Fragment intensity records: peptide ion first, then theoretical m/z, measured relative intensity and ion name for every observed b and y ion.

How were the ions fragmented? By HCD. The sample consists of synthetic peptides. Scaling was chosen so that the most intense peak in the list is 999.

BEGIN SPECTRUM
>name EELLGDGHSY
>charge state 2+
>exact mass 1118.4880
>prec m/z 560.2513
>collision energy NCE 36
182.0812 | 320 = y1
259.0925 | 999 = b2
372.1765 | 90 = b3
406.1721 | 230 = y3
463.1936 | 220 = y4
578.2205 | 90 = y5
635.2420 | 849 = y6
748.3260 | 420 = y7
861.4101 | 140 = y8
END SPECTRUM

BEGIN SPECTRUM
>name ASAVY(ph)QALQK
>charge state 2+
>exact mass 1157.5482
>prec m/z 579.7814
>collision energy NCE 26
147.1128 | 240 = y1
159.0764 | 120 = b2
230.1135 | 140 = b3
275.1714 | 120 = y2
329.1819 | 110 = b4
388.2554 | 100 = y3
459.2926 | 100 = y4
465.2282 | 460 = y7^2
500.7468 | 959 = y8^2
544.2628 | 210 = y9^2
572.2116 | 50 = b5
587.3511 | 170 = y5
700.2702 | 30 = b6
771.3073 | 50 = b7
830.3808 | 999 = y6
884.3914 | 40 = b8
929.4492 | 410 = y7
1000.4863 | 240 = y8
1012.4500 | 20 = b9
END SPECTRUM

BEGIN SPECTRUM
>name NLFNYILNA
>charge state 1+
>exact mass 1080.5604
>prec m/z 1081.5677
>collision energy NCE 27
204.0979 | 30 = y2
228.1343 | 190 = b2
317.1819 | 50 = y3
375.2027 | 330 = b3
430.2660 | 30 = y4
489.2456 | 320 = b4
593.3293 | 30 = y5
652.3090 | 999 = b5
765.3930 | 440 = b6
878.4771 | 170 = b7
992.5200 | 30 = b8
END SPECTRUM

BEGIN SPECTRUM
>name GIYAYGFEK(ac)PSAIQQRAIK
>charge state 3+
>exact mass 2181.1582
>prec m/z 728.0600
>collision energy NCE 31
147.1128 | 50 = y1
171.1128 | 90 = b2
260.1969 | 20 = y2
334.1761 | 360 = b3
405.2133 | 150 = b4
487.3351 | 10 = y4
556.3328 | 190 = y10^2
615.3937 | 50 = y5
641.3855 | 230 = y11^2
705.9068 | 140 = y12^2
743.4523 | 140 = y6
779.4410 | 170 = y13^2
807.9517 | 629 = y14^2
856.5363 | 80 = y7
889.4834 | 549 = y15^2
925.0020 | 290 = y16^2
927.5734 | 40 = y8
1006.5336 | 140 = y17^2
1014.6055 | 70 = y9
1111.6582 | 999 = y10
1281.7638 | 80 = y11
1410.8064 | 20 = y12
END SPECTRUM

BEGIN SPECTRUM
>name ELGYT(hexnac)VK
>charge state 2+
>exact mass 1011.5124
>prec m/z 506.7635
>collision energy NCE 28
147.1128 | 410 = y1
243.1339 | 450 = b2
246.1812 | 679 = y2
300.1554 | 80 = b3
463.2187 | 240 = b4
550.3083 | 70 = y3
713.3716 | 70 = y4
770.3931 | 999 = y5
END SPECTRUM

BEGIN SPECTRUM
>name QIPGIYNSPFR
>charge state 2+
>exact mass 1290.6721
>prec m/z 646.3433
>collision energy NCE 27
242.1499 | 120 = b2
419.2401 | 30 = y3
506.2722 | 30 = y4
525.7720 | 999 = y9^2
620.3151 | 50 = y5
783.3784 | 140 = y6
896.4625 | 30 = y7
953.4839 | 70 = y8
1050.5367 | 819 = y9
END SPECTRUM

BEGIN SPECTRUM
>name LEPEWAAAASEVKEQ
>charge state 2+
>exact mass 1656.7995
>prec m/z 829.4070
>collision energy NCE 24
147.0764 | 30 = y1
243.1339 | 140 = b2
276.1190 | 20 = y2
404.2140 | 90 = y3
469.2293 | 20 = b4
503.2824 | 30 = y4
632.3250 | 30 = y5
655.3086 | 50 = b5
708.3437 | 999 = y13^2
719.3570 | 80 = y6
726.3457 | 60 = b6
756.3724 | 30 = b14^2
772.8650 | 10 = y14^2
790.3941 | 90 = y7
797.3828 | 40 = b7
861.4312 | 80 = y8
868.4199 | 40 = b8
932.4683 | 110 = y9
939.4570 | 30 = b9
1003.5055 | 110 = y10
1189.5848 | 80 = y11
1254.6001 | 30 = b12
1318.6273 | 20 = y12
1415.6802 | 170 = y13
1511.7377 | 10 = b14
END SPECTRUM

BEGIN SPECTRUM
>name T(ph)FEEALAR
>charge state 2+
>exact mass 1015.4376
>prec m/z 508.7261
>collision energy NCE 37
175.1190 | 230 = y1
246.1561 | 100 = y2
359.2401 | 110 = y3
430.2773 | 390 = y4
559.3198 | 999 = y5
688.3624 | 659 = y6
835.4308 | 460 = y7
END SPECTRUM

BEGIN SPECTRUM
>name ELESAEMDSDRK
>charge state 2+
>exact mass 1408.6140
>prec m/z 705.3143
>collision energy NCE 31
243.1339 | 739 = b2
303.2139 | 420 = y2
505.2729 | 180 = y4
519.7297 | 150 = y9^2
584.2510 | 450 = y10^2
620.2998 | 390 = y5
640.7930 | 190 = y11^2
751.3403 | 619 = y6
880.3829 | 739 = y7
951.4200 | 410 = y8
1038.4520 | 999 = y9
1167.4946 | 599 = y10
END SPECTRUM

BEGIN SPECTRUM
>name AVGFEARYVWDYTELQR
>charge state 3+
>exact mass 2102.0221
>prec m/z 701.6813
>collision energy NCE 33
171.1128 | 150 = b2
175.1190 | 80 = y1
228.1343 | 50 = b3
303.1775 | 20 = y2
416.2616 | 90 = y3
545.3042 | 90 = y4
646.3519 | 160 = y5
731.3835 | 20 = b7
764.8808 | 20 = y11^2
800.3994 | 170 = y12^2
809.4152 | 240 = y6
864.9207 | 150 = y13^2
894.4468 | 50 = b8
924.4421 | 140 = y7
938.4548 | 90 = y14^2
966.9656 | 999 = y15^2
993.5153 | 80 = b9
1016.4998 | 20 = y16^2
1110.5215 | 90 = y8
1294.6215 | 40 = b11
1372.6532 | 30 = y10
END SPECTRUM

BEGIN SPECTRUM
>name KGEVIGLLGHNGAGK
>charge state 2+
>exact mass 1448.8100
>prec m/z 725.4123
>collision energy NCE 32
147.1128 | 166 = y1
186.1237 | 111 = b2
204.1343 | 166 = y2
275.1714 | 55 = y3
315.1663 | 166 = b3
332.1928 | 222 = y4
414.2347 | 333 = b4
446.2358 | 222 = y5
527.3188 | 444 = b5
583.2947 | 166 = y6
584.3402 | 55 = b6
588.3302 | 222 = b12^2
623.8488 | 222 = b13^2
632.8541 | 55 = y13^2
640.3162 | 500 = y7
652.3595 | 222 = b14^2
661.3647 | 333 = y14^2
697.4243 | 222 = b7
753.4002 | 389 = y8
810.5084 | 222 = b8
866.4843 | 111 = y9
867.5298 | 111 = b9
923.5057 | 999 = y10
1004.5887 | 111 = b10
1036.5898 | 500 = y11
1118.6317 | 111 = b11
1135.6582 | 166 = y12
1321.7223 | 222 = y14
END SPECTRUM

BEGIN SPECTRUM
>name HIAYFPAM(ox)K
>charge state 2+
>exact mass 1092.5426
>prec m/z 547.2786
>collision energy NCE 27
147.1128 | 80 = y1
251.1503 | 829 = b2
294.1482 | 110 = y2
322.1874 | 90 = b3
365.1853 | 70 = y3
400.7081 | 40 = b7^2
462.2381 | 350 = y4
474.2258 | 10 = b8^2
485.2507 | 80 = b4
609.3065 | 120 = y5
632.3191 | 190 = b5
729.3719 | 10 = b6
772.3698 | 130 = y6
800.4090 | 130 = b7
843.4069 | 999 = y7
947.4444 | 50 = b8
956.4910 | 190 = y8
END SPECTRUM